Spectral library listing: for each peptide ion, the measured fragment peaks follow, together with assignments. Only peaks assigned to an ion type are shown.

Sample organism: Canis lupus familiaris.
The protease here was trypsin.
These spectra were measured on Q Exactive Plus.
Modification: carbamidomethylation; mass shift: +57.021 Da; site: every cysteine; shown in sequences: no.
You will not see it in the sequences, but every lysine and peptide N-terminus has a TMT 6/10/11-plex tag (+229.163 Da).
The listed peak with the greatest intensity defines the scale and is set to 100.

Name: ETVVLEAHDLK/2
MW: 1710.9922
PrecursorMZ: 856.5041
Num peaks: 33
110.0716 39 imm. H
201.1226 3 internal TV
209.1035 3 internal AH
230.1700 100 intact tag
253.0928 8 internal HD
324.1309 6 internal AHD
331.2169 12 a1
359.2125 30 b1
359.2528 3 y1-NH3
376.2753 69 y1
432.2677 6 a2
460.2603 34 b2
489.3595 66 y2
531.3308 13 a3
541.3201 5 b3-H2O
559.3285 40 b3
604.3844 18 y3
630.4053 6 a4
658.3977 48 b4
741.4467 21 y4
771.4813 25 b5
812.4818 20 y5
847.4996 11 prec-H2O^2
900.5222 26 b6
941.5251 14 y6
971.5581 18 b7
1054.6129 15 y7
1108.6226 5 b8
1153.6781 13 y8
1223.6492 18 b9
1252.7401 3 y9
1336.7350 4 b10
1353.7882 5 y10
Confidence in the match: 0.99

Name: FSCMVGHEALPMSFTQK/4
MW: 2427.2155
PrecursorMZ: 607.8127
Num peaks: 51
101.0715 4 imm. Q
102.0553 2 imm. E
104.0531 6 imm. M
110.0716 51 imm. H
120.0809 100 imm. F
167.0927 12 internal GH-CO
195.0890 5 internal GH
201.0866 2 internal EA
201.1053 6 internal PM-CO
207.1129 12 internal SF-CO
219.0786 2 internal MS
221.1274 4 internal FT-CO
229.1005 6 internal PM
230.1122 3 internal TQ
230.1701 28 intact tag
235.1065 3 internal SF
244.1563 8 y2-NH3^2
249.1233 3 internal FT
252.6704 4 y2^2
267.1077 3 internal HE
294.6796 2 y3-NH3^2
298.1217 13 internal PMS-H2O
303.1942 4 y3^2
316.1313 6 internal PMS
320.1355 2 internal HEA-H2O
324.1296 5 internal GHE
338.1438 3 internal HEA
367.7218 2 y4-H2O^2
376.2755 58 y1
377.2351 2 b1
395.1671 5 internal GHEA
464.2690 2 b2
486.3246 3 y2-H2O
487.3075 16 y2-NH3
504.3340 38 y2
524.7486 32 b7^2
589.2700 74 b8^2
596.3002 2 a3
605.3818 29 y3
615.7775 3 b9-H2O^2
624.2976 14 b3
624.7886 79 b9^2
672.3187 2 b10-H2O^2
681.3308 31 b10^2
734.4317 2 y4-H2O
755.3404 13 b4
821.4749 3 y5-H2O
826.4137 3 a5
854.4101 15 b5
911.4311 25 b6
1177.5217 3 b8
Confidence in the match: 0.99

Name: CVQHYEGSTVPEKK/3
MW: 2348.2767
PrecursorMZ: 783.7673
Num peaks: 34
110.0715 63 imm. H
136.0759 30 imm. Y
230.1700 93 intact tag
350.1338 5 internal YEG
362.2050 13 a1
367.2691 8 y2^2
376.2769 28 y1
377.6955 22 b4^2
390.2014 38 b1
459.2289 16 b5^2
461.2747 13 a2
480.3174 72 y4^2
489.2670 17 b2
523.7522 28 b6^2
529.8505 14 y5^2
552.2592 24 b7^2
586.7719 17 b8-H2O^2
589.3325 6 a3
595.7775 14 b8^2
617.3278 57 b3
637.2949 21 b9-H2O^2
652.3976 7 y8^2
652.9003 7 y8^2 iso1
686.8211 8 b10-H2O^2
726.3869 16 a4
733.5375 8 y2
754.3875 32 b4
798.4557 17 y10^2
866.9746 15 y11^2
917.4431 11 b5
959.6284 100 y4
987.4937 11 b13^2
1046.4913 7 b6
1303.7993 9 y8
Confidence in the match: 0.99

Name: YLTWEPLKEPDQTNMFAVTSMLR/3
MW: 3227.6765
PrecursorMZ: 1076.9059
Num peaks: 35
101.0714 6 imm. Q
120.0810 11 imm. F
136.0758 15 imm. Y
158.0921 6 y1-NH3
159.0917 17 imm. W
175.1187 23 y1
230.1701 100 intact tag
288.2040 6 y2
341.1454 4 internal PDQ
350.1503 4 internal MFA
365.2376 18 a1
393.2334 40 b1
478.3253 6 a2
506.3206 23 b2
568.4036 4 internal PLK
579.3747 4 a3
589.3524 6 b3-H2O
607.3683 23 b3
697.4455 9 internal EPLK
706.3917 6 y6
745.4426 13 b8^2
765.4511 6 a4
793.4426 11 b4
809.9667 26 b9^2
894.4919 5 a5
909.5245 6 internal PLKEPD
916.0065 20 b11^2
922.4880 32 b5
1055.5378 31 y9
1071.2241 6 prec-NH3^3
1144.5732 8 b15-NH3^2
1270.6245 4 y11
1398.7112 12 y12
1527.7832 5 b22^2
1610.7437 7 y14
Confidence in the match: 0.99

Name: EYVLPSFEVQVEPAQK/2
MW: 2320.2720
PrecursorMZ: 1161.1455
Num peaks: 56
101.0716 3 imm. Q
120.0811 7 imm. F
136.0757 3 imm. Y
157.0980 2 internal PS-CO
167.0819 2 internal PS-H2O
169.0967 2 internal PA
185.0928 4 internal PS
228.1352 3 internal VQ
230.1701 57 intact tag
235.1077 2 internal SF
263.1404 2 internal YV
277.1183 4 internal FE
297.1563 3 internal PAQ
314.1508 4 internal PSF-H2O
331.2179 14 a1
332.1621 3 internal PSF
339.1660 2 internal EVQ-H2O
357.1774 3 internal EVQ
359.2125 50 b1
364.1532 3 internal SFE
376.2757 29 y1
461.2026 16 internal PSFE
487.3123 4 y2-NH3
494.2813 16 a2
504.3332 17 y2
522.2764 79 b2
560.2740 7 internal PSFEV
575.3709 6 y3
593.3494 27 a3
621.3450 97 b3
672.4243 100 y4
688.3296 7 internal PSFEVQ
706.4313 10 a4
734.4290 84 b4
783.4545 9 y5-H2O
801.4686 22 y5
831.4808 2 b5
900.5312 10 y6
918.5153 4 b6
1010.5824 2 y7-H2O
1011.5680 3 y7-NH3
1028.5930 10 y7
1047.5704 2 b7-H2O
1127.6578 7 y8
1152.1448 3 prec-H2O^2
1152.6404 4 prec-H2O^2 iso1
1194.6234 9 b8
1256.7073 3 y9
1293.6969 6 b9
1403.7690 2 y10
1404.7760 2 y10 iso1
1520.8173 4 b11
1570.8201 3 y12-NH3
1587.8558 27 y12
1649.8601 6 b12
1700.9301 6 y13
Confidence in the match: 0.99